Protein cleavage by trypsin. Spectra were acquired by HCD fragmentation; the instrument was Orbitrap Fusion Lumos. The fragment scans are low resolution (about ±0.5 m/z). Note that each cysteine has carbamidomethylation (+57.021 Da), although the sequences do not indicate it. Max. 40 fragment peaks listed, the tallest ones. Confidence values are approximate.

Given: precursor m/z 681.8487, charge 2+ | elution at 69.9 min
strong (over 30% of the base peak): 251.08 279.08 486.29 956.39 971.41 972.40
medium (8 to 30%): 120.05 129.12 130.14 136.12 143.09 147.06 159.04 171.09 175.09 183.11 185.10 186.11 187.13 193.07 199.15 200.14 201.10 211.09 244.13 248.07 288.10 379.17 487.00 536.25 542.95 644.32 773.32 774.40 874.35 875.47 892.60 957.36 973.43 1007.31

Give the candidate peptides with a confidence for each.
DYLPTEQDLLR
ID confidence: 99%

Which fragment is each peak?
136.12 imm Y | 175.09 y1 | 251.08 a2 | 279.08 b2 | 288.10 y2 | 486.29 y8++ | 542.95 y9++ | 644.32 y5 | 773.32 y6 | 874.35 y7 | 875.47 y7 isotope | 971.41 y8 | 972.40 y8 isotope

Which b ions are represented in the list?
b2.